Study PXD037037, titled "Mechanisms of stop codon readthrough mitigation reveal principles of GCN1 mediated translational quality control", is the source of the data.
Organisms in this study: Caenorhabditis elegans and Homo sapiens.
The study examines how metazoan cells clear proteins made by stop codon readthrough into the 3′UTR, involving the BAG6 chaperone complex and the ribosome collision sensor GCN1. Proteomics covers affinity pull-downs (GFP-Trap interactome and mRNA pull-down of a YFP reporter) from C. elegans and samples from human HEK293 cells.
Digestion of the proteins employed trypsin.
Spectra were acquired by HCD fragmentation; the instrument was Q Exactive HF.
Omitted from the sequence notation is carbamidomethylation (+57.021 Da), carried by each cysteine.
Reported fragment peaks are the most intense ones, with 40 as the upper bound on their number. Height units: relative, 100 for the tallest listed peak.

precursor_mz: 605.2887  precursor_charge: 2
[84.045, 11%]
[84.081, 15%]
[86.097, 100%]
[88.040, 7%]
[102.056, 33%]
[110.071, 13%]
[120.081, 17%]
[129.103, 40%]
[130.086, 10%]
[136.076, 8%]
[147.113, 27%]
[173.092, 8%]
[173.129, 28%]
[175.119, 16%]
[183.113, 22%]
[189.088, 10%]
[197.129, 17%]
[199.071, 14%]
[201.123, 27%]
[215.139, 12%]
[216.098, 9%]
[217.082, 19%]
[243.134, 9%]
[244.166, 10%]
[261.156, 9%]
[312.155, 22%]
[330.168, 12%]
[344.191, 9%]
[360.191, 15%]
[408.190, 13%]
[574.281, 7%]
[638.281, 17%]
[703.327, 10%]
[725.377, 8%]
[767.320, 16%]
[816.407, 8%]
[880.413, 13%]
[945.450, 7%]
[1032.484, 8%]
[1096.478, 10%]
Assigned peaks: 86.097 [immonium L/I], 129.103 [y1-H2O], 102.056 [immonium E], 173.129 [a2], 201.123 [b2], 147.113 [y1], 312.155 [b3-H2O], 183.113 [b2-H2O], 217.082 [int. SE], 638.281 [y5], 767.320 [y6], 84.081 [immonium K-NH3], 199.071 [int. SE-H2O], 880.413 [y7], 408.190 [y3], 330.168 [b3], 215.139 [int. EL-CO], 84.045 [immonium E-H2O], 189.088 [int. SE-CO], 1096.478 [y9], 703.327 [y6-CH4SO], 130.086 [y1-NH3], 261.156 [y2], 344.191 [y3-CH4SO], 243.134 [int. EL], 816.407 [y7-CH4SO], 1032.484 [y9-CH4SO], 574.281 [y5-CH4SO], 945.450 [y8-CH4SO]
Best match: ISELETEM[+15.9949]NK (confident, 99%)
Monoisotopic mass: 1208.5595 Da; Bond coverage: 8 of 9; Protein match: Kinesin-like protein klp-19 (klp-19, O45935); Location: 536-545; Taxon: Caenorhabditis elegans; Precursor neutral mass: 1208.563 Da; Order not fixed by the main ion series: T6-E7